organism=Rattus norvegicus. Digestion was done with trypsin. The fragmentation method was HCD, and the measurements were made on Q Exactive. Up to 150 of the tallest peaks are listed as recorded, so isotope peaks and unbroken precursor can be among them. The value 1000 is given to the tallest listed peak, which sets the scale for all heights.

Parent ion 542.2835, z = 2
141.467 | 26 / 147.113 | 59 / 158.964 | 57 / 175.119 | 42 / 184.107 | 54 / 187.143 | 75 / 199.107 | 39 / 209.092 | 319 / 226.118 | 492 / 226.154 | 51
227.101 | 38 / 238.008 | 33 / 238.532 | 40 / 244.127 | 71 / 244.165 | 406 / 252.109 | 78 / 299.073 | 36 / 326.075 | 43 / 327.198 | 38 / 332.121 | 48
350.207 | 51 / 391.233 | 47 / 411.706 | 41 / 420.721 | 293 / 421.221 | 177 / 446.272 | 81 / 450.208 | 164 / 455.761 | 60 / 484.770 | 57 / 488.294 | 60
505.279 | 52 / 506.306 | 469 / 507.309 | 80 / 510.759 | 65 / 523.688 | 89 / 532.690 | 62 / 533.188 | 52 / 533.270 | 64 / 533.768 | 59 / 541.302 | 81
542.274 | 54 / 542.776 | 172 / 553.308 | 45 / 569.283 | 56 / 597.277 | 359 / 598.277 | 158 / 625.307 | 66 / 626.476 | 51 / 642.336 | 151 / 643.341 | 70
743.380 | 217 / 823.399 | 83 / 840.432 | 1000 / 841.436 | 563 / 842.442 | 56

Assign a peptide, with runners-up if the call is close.
DKPTHNFPK - high

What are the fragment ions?
y1+ (147.113), y2+ (244.165), y3+ (391.233), y4+ (505.279), y5+ (642.336), y6+ (743.380), y7+ (840.432), y7++ (420.721), y8++ (484.770), b2+ (244.127), y2-H2O+ (226.154), y5-NH3+ (625.307), y7-NH3+ (823.399), b2-H2O+ (226.118), b2-NH3+ (227.101), b7-H2O++ (411.706), precursor-H2O++ (533.270), PT internal (199.107), HN internal (252.109), PTHN internal (450.208), PTHNF internal (597.277), y7++ M+1 (421.221), precursor-H2O++ M+1 (533.768), PTHNF internal M+1 (598.277), y5+ M+1 (643.341), y7+ M+1 (841.436), y7+ M+2 (842.442)

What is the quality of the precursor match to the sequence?
The error is +1.4 ppm relative to the theoretical m/z of 542.2827.

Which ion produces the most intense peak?
The signal at m/z 840.432 corresponds to y7+, namely the last 7 residues (PTHNFPK), charge 1+.

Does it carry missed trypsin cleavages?
No, none.

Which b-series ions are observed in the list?
b2.